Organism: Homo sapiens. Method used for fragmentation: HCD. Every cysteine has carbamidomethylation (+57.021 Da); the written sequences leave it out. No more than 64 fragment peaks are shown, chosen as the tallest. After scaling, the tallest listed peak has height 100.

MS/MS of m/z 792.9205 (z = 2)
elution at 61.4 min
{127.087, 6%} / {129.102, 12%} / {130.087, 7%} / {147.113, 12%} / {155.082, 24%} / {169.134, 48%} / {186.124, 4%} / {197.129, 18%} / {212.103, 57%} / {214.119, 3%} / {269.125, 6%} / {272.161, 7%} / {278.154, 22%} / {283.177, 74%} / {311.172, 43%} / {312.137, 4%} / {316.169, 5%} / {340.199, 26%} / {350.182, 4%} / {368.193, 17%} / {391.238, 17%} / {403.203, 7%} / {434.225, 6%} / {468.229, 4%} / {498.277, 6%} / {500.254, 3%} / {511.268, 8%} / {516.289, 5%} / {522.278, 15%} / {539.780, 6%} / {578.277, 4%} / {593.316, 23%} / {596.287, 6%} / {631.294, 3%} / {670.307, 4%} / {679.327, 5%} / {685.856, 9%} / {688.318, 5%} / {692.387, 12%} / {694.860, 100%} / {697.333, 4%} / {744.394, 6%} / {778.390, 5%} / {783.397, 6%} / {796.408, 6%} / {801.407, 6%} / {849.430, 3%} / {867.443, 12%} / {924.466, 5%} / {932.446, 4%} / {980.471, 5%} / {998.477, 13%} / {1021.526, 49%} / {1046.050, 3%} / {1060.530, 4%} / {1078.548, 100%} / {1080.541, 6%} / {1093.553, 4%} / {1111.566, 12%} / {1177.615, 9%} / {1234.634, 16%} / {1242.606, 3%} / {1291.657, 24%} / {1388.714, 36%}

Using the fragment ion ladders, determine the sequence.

Charge 2+ and m/z 792.9205 put the neutral mass of the precursor at 1583.826 Da.

y series, C-terminal end first, starting from the mass of water plus a proton (19.018):
y1 147.113: +128.095 = K
y2 278.154: +131.041 = M
y3 391.238: +113.084 = L/I
y4 522.278: +131.040 = M
y5 593.316: +71.038 = A
y6 692.387: +99.071 = V
y8 924.466: +232.079 = a mass that would fit M + T
y9 1021.526: +97.060 = P
y10 1078.548: +57.022 = G
y11 1177.615: +99.067 = V
y12 1234.634: +57.019 = G
y13 1291.657: +57.023 = G
y14 1388.714: +97.057 = P
Last y -> MH+ (whole peptide): 196.12 = a mass that would fit P + V

That gives [gap 196.12]PGGVGP[gap 232.079]VAMLMK; these steps do not settle the rest. Any L could be I.

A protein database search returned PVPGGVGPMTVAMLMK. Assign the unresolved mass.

196.12: PV, 196.121 by calculation
232.079: MT, 232.088 by calculation
The peptide's calculated mass is 1583.824 Da.

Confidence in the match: confident, 99%
Peak annotations: 147.11 = y_1, 278.15 = y_2, 391.24 = y_3, 522.28 = y_4, 593.32 = y_5, 692.39 = y_6, 924.47 = y_8, 1021.53 = y_9, 511.27 = y_9(2+), 1078.55 = y_10, 539.78 = y_10(2+), 1177.62 = y_11, 1234.63 = y_12, 1291.66 = y_13, 1388.71 = y_14, 694.86 = y_14(2+), 744.39 = y_15(2+), 197.13 = b_2, 129.10 = y_1-H2O, 130.09 = y_1-NH3, 1060.53 = y_10-H2O, 685.86 = y_14-H2O(2+), 169.13 = a_2, 127.09 = int. PG-CO, 155.08 = int. PG, 212.10 = int. PGG, 214.12 = int. GGV, 272.16 = int. TVA, 311.17 = int. VPGG, 316.17 = int. AML, 368.19 = int. PGGVG, 403.20 = int. MTVA, 500.25 = int. PMTVA, 631.29 = int. PMTVAM